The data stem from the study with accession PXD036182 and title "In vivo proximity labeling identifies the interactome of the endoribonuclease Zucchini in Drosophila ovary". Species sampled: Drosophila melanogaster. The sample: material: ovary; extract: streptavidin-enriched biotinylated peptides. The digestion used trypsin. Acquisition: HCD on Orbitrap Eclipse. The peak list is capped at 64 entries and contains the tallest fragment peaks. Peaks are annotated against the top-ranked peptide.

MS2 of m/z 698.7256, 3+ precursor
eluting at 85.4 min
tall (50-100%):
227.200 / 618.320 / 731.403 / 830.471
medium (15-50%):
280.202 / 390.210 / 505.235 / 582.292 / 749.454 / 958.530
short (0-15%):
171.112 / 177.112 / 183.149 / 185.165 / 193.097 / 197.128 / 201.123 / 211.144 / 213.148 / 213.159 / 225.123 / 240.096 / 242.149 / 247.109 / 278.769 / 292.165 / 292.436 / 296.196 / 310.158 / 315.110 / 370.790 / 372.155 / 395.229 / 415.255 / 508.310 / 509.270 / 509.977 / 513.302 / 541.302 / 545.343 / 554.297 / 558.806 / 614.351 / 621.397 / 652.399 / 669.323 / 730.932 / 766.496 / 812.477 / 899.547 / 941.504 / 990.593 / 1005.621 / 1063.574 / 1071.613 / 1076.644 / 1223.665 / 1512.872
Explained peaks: [(183.15, "internal-PI-CO"), (185.17, "internal-VL-CO"), (201.12, "internal-IS"), (211.14, "internal-PI"), (213.16, "internal-VL"), (242.15, "internal-LQ"), (247.11, "a2"), (372.16, "b3"), (390.21, "y3"), (395.23, "internal-PPIS"), (505.24, "y4"), (508.31, "internal-PPISL"), (554.30, "a5"), (582.29, "b5"), (618.32, "y5"), (621.40, "internal-PPISLL"), (652.40, "internal-PISLLQ"), (669.32, "b6"), (731.40, "y6"), (830.47, "y7"), (941.50, "y8-NH3"), (958.53, "y8"), (1071.61, "y9"), (1512.87, "y13")]
Likeliest peptide: (pyro)-QYPPISLLQLQVLIDTNR
Reliability: secure
Mods: cyclisation to pyroglutamate on the N-terminus | Molecular formula: C96H156N24O28 | Monoisotopic mass: 2093.1521 Da | Precursor mass error: +1.4 ppm | Explained intensity: 52% | Backbone bonds with an ion: 10 of 17 | Source protein: Large ribosomal subunit protein uL15m (mRpL15, Q8T9L3) | Residues: 91-108